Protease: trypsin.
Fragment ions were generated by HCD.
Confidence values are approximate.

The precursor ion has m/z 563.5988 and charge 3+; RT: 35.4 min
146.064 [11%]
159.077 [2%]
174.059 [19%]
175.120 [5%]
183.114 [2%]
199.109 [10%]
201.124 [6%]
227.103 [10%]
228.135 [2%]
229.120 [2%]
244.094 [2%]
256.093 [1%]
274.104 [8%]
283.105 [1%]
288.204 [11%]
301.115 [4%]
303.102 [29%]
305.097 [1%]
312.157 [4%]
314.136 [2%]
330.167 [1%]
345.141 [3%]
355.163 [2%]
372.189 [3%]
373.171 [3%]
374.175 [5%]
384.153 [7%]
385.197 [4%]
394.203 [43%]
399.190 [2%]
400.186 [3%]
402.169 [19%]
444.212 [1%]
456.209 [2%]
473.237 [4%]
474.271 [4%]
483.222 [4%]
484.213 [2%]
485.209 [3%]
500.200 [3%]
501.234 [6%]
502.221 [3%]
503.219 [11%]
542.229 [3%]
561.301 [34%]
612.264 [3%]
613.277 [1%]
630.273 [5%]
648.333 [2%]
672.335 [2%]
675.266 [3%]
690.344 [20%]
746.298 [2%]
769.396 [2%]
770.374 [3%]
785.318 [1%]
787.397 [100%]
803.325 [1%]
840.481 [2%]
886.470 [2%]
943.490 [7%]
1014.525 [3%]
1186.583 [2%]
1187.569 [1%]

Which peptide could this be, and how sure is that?
1. (+42.01)-MEVTGDAGVPESGEIR (very high, 99%)

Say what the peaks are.
175.12 is y1 | 288.20 is y2 | 474.27 is y4 | 561.30 is y5 | 690.34 is y6 | 787.40 is y7 | 394.20 is y7++ | 886.47 is y8 | 943.49 is y9 | 1014.53 is y10 | 1186.58 is y12 | 174.06 is b1 | 303.10 is b2 | 402.17 is b3 | 503.22 is b4 | 675.27 is b6 | 746.30 is b7 | 803.33 is b8 | 672.34 is y6-H2O | 770.37 is y7-NH3 | 385.20 is y7-H2O++ | 485.21 is b4-H2O | 542.23 is b5-H2O | 785.32 is b8-H2O | 146.06 is a1 | 374.18 is a3 | 159.08 is TG internal | 183.11 is VT-H2O internal | 199.11 is PE-CO internal | 201.12 is VT internal | 227.10 is PE internal | 228.14 is AGV internal | 229.12 is EV internal | 244.09 is GDA internal | 256.09 is TGD-H2O internal | 274.10 is TGD internal | 301.12 is GDAG internal | 312.16 is EVT-H2O internal | 314.14 is PES internal | 330.17 is EVT internal | 345.14 is TGDA internal | 373.17 is VTGD internal | 500.20 is PESGE internal

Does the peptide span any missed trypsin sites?
Zero missed sites.

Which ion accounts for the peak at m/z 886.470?
The ion y8 accounts for m/z 886.470: the last 8 residues (VPESGEIR), charge 1+.

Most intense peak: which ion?
The peak at m/z 787.397 belongs to y7, i.e. the last 7 residues (PESGEIR), charge 1+.

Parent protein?
DNA fragmentation factor subunit alpha (DFFA, O00273), residues 1 to 16.